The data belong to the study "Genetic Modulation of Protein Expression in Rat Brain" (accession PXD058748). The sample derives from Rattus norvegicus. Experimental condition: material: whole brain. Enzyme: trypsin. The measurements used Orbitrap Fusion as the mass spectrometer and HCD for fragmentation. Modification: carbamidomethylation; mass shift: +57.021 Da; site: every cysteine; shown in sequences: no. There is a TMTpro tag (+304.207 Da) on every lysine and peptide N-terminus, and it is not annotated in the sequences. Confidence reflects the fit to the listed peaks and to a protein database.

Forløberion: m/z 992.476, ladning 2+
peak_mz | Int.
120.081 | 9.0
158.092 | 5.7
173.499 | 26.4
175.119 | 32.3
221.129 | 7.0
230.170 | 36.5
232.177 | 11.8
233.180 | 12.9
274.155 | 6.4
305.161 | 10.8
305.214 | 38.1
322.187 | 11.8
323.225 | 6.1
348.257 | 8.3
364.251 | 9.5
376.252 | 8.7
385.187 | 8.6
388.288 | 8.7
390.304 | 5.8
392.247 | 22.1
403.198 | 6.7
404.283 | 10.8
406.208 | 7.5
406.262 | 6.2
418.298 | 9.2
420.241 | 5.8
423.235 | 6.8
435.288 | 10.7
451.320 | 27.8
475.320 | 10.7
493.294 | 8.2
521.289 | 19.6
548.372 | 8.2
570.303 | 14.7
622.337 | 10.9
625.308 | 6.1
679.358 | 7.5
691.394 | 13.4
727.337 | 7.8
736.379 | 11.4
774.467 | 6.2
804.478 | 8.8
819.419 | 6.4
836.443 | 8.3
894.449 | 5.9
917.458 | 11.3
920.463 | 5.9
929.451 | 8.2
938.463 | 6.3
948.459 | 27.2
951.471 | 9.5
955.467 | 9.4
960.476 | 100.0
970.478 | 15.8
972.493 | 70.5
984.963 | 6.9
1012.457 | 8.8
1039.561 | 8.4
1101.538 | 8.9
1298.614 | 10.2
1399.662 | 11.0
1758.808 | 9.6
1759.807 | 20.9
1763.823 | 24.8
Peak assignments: 960.48 is prec-CH4SO++, 972.49 is y8, 305.21 is cleaved tag, 175.12 is y1, 948.46 is b7-CH4SO, 392.25 is b1, 521.29 is b2, 570.30 is y4, 322.19 is y2, 736.38 is b5, 1399.66 is y13-CH4SO, 622.34 is b3, 305.16 is y2-NH3, 1298.61 is y12-CH4SO, 364.25 is a1, 955.47 is y8-NH3, 120.08 is imm F, 1101.54 is y9, 1012.46 is b7, 493.29 is a2, 406.21 is y3-NH3, 679.36 is b4, 423.24 is y3, 403.20 is PGFT internal, 819.42 is b6-CH4SO, 158.09 is y1-NH3
First choice: SETGGM(ox)EPGFTFTFR
Assignment confidence: 99%
Mods: oxidation on M6; Calculated mass: 1982.9369 Da; Cleavages seen: 11 of 14; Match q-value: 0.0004; Neutral mass: 1982.937 Da